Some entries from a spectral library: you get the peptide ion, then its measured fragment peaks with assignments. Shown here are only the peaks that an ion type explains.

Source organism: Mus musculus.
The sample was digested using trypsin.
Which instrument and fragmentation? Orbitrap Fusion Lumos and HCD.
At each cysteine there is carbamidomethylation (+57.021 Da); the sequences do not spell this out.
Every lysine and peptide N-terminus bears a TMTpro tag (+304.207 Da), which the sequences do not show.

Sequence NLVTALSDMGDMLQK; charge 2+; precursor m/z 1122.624
305.215 592 = whole tag
419.257 948 = b1
451.322 723 = y1
504.346 272 = a2
532.343 1000 = b2
579.376 268 = y2
603.415 234 = a3
631.410 840 = b3
692.465 265 = y3
714.450 159 = b4-18
732.456 517 = b4
803.496 490 = b5
823.504 317 = y4
916.579 286 = b6
995.545 216 = y6
1118.629 182 = b8
1126.589 155 = y7
1241.610 183 = y8
1328.656 208 = y9
Certainty: 90%

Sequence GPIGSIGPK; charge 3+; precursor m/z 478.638
155.081 62 = internal-GP
173.128 63 = internal-SI-28
201.123 43 = internal-SI
274.690 640 = y2^2+
303.201 59 = y3^2+
305.214 179 = whole tag
362.236 574 = b1
451.320 1000 = y1
459.289 60 = b2
544.378 151 = a3
548.374 741 = y2
572.373 291 = b3
605.396 567 = y3
629.395 468 = b4
688.433 169 = a5
698.417 577 = b5-18
716.427 769 = b5
811.503 49 = b6-18
886.532 38 = b7
Certainty: 99%

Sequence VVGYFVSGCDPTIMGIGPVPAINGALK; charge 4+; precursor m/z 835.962
120.081 348 = immonium F
136.076 118 = immonium Y
141.102 115 = internal-PA-28
155.081 117 = internal-GP
169.097 331 = internal-PA
169.134 147 = internal-PV-28
171.112 73 = internal-GI
181.097 171 = internal-PT-18
197.128 61 = internal-PV
199.108 139 = internal-PT
254.150 110 = internal-GPV
276.065 96 = internal-CD
282.181 150 = internal-PAI
294.181 95 = internal-PVP
305.214 164 = whole tag
312.192 81 = internal-PTI
333.086 85 = internal-GCD
376.288 92 = a1
396.224 106 = internal-PAIN
404.283 376 = b1
420.118 198 = internal-SGCD
451.320 1000 = y1
453.247 83 = internal-PAING
503.351 235 = b2
535.833 100 = y8-17^2+
544.344 299 = y8^2+
560.373 260 = b3
564.404 591 = y2
635.443 144 = y3
692.463 376 = y4
695.440 85 = a4
723.438 711 = b4
789.477 67 = y5-17
806.507 448 = y5
842.509 78 = a5
870.505 803 = b5
919.586 75 = y6
969.574 640 = b6
1038.595 69 = b7-18
1056.602 204 = b7
1070.655 70 = y8-17
1087.681 346 = y8
1273.664 102 = b9
1388.686 268 = b10
Certainty: 99%